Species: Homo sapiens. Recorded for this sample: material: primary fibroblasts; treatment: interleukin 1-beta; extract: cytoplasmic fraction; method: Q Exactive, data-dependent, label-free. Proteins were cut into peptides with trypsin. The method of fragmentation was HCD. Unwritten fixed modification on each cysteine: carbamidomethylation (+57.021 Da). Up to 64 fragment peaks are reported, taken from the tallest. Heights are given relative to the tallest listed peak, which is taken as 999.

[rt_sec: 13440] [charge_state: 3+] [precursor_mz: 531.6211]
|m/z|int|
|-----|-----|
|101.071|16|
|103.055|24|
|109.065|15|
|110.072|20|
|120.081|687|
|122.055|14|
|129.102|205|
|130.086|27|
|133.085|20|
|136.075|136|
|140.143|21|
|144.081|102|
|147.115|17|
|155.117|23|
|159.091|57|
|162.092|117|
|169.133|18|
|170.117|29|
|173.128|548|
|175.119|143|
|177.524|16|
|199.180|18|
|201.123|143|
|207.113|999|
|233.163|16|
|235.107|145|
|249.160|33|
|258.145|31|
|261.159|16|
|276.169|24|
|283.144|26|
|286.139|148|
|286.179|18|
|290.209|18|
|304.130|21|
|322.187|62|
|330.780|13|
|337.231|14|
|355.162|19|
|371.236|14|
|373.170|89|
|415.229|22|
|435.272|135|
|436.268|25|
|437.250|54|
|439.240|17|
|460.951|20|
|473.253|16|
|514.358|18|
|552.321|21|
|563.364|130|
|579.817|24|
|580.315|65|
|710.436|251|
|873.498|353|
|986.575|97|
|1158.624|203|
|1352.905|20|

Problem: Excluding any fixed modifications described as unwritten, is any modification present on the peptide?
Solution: No, nothing to report.

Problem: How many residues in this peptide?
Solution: Peptide length = 13 residues.

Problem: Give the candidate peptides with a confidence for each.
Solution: SFSLGDIYFKLFR 99%

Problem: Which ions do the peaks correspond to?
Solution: y_1 at 175.119 | y_2 at 322.187 | y_3 at 435.272 | y_4 at 563.364 | y_5 at 710.436 | y_6 at 873.498 | y_6^2+ at 437.250 | y_7 at 986.575 | y_9 at 1158.624 | y_9^2+ at 579.817 | b_2 at 235.107 | b_3-H2O at 304.130 | a_2 at 207.113 | int(SL-CO) at 173.128 | int(SL) at 201.123 | int(LF-CO) at 233.163 | int(SLG) at 258.145 | int(LF) at 261.159 | int(FK) at 276.169 | int(LGD) at 286.139 | int(SLGD) at 373.170 | imm(F) at 120.081 | imm(Y) at 136.075